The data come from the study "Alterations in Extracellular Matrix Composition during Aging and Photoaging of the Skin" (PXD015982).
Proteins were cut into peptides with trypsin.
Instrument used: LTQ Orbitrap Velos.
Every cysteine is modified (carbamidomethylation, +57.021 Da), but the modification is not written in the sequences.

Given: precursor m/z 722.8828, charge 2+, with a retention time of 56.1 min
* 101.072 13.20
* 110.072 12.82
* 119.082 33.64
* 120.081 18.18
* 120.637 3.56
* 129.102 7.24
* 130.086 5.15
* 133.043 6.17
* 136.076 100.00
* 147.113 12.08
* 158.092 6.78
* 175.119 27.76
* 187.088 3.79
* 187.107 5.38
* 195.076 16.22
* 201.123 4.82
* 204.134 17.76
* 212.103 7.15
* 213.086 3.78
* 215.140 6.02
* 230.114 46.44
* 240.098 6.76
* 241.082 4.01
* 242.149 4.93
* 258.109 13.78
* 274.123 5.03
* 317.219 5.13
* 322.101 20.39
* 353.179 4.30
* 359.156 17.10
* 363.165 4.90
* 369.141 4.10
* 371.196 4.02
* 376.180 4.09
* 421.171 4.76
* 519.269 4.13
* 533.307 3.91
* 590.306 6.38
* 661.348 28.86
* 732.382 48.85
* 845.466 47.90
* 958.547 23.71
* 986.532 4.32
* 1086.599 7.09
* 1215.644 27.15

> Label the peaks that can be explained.
175.119 is y1, 519.269 is y5, 590.306 is y6, 661.348 is y7, 732.382 is y8, 845.466 is y9, 958.547 is y10, 1086.599 is y11, 1215.644 is y12, 230.114 is b2, 359.156 is b3, 158.092 is y1-NH3, 212.103 is b2-H2O, 213.086 is b2-NH3, 240.098 is internal QE-H2O, 242.149 is internal QL, 258.109 is internal QE, 274.123 is internal AAM, 101.072 is imm Q

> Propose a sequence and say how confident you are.
1. TQEQLLAAAMAAAR (99%)